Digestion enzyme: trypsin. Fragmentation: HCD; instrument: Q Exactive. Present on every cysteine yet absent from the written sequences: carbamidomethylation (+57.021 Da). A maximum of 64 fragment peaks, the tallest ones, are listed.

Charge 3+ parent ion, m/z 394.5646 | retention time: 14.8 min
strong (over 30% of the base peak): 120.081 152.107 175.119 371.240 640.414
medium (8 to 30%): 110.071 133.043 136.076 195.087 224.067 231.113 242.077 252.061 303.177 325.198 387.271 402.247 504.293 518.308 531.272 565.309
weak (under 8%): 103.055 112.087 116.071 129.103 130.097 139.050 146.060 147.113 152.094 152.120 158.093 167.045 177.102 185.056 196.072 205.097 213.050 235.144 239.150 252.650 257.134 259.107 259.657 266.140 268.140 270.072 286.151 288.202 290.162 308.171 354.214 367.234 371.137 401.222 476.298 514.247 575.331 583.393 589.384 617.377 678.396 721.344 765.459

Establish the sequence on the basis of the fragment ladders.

Since the precursor at m/z 394.5646 has charge 3+, its neutral mass is 1180.672 Da.

y series, read from the C-terminus, starting from water plus a proton (19.018):
y1 175.119: +156.101 = R
y2 303.177: +128.058 = Q
y3 402.247: +99.070 = V
y4 565.309: +163.062 = Y
y5 678.396: +113.087 = L/I
End of the y ladder to MH+: 503.28 = an open gap

With a proton (1.007) as the starting point, the b ladder from the N-terminus reads:
b2 195.087: +194.080 = a gap (could be G + H, in either order)
b3 308.171: +113.084 = L/I
b? 504.293: +196.122 = a gap (could be P + V, in either order)
b? 617.377: +113.084 = L/I

These steps get as far as [194.080 Da]L[196.122 Da]LYVQR, leaving the gaps open. L is written for L/I.

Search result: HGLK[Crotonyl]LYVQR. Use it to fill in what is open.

Gap 194.080 -> HG (194.080)
Gap 196.122 -> K[Crotonyl] (196.121)
The whole peptide comes to 1180.672 Da, against 1180.672 measured.

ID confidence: very high
Peak identities: imm H 110.071; imm R-17 112.087; imm Y 136.076; y2(2+) 152.094; y1-17 158.093; y1 175.119; b2 195.087; b4(2+) 252.650; y2-17 286.151; b3-18 290.162; y2 303.177; b3 308.171; internal-GLK[Crotonyl] 367.234; y3 402.247; a4 476.298; b4 504.293; y4 565.309; a5 589.384; b5 617.377; y5 678.396